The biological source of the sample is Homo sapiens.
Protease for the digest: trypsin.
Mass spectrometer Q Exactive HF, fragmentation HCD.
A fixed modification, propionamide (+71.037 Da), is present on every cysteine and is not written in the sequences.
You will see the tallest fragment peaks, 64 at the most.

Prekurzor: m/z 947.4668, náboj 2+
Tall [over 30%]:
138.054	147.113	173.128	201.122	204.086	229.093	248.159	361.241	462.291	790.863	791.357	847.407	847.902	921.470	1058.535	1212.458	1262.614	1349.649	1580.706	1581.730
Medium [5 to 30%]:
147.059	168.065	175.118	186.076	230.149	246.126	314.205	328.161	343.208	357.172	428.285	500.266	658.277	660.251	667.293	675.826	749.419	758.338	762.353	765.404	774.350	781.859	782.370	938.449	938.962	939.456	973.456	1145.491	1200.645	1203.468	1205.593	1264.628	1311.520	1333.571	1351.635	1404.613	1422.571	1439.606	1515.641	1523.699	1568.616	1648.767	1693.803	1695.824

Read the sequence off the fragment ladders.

The precursor m/z of 947.4668 at charge 2+ translates to a neutral mass of 1892.919 Da.

y series, read from the C-terminus, beginning at water plus a proton (19.018):
y1 147.113: +128.095 = K
y2 248.159: +101.046 = T
y3 361.241: +113.082 = L/I
y4 462.291: +101.050 = T
y6 749.419: +287.128 = a mass that would fit C(+71.04) + L/I, or M + R, or T + W
y8 921.470: +172.051 = a mass that would fit D + G
y9 1058.535: +137.065 = H
y10 1205.593: +147.058 = F
y11 1262.614: +57.021 = G
y12 1349.649: +87.035 = S
y13 1523.699: +174.050 = C(+71.04)
y14 1580.706: +57.007 = G
y15 1693.803: +113.097 = L/I
The gap from the last y ion to the whole peptide (MH+) is 200.12, which corresponds to a mass that would fit L/I + S, or T + V

From the N-terminus, the b series, with one proton (1.007) as its origin:
b2 201.122: +200.115 = a mass that would fit L/I + S, or T + V
b3 314.205: +113.083 = L/I
b? 973.456: +659.251 = residues left unassigned
b? 1145.491: +172.035 = a mass that would fit D + G

The steps fix {200.115}LGCSGFH{172.035}{287.128}TLTK, where a mass stands for residues that they leave open. Leu and Ile weigh the same, so both are written L.

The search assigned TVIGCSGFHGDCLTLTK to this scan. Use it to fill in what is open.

Gap 200.115 -> TV (200.116)
Gap 172.035 -> GD (172.048)
Gap 287.128 -> C[Propionamide]L (287.130)
The peptide's calculated mass is 1892.912 Da.

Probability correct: 99%
Fragment ions:
147.11  y1
173.13  a2
201.12  b2
230.15  y2-H2O
248.16  y2
314.21  b3
361.24  y3
462.29  y4
749.42  y6
758.34  b14-H2O^2+
762.35  y13^2+
781.86  y14-H2O^2+
790.86  y14^2+
847.41  y15^2+
847.90  y15^2+ M+1
921.47  y8
938.45  prec-H2O^2+
938.96  prec-NH3^2+
939.46  prec-NH3^2+ M+1
973.46  b9
1058.54  y9
1145.49  b11
1205.59  y10
1262.61  y11
1349.65  y12
1523.70  y13
1580.71  y14
1693.80  y15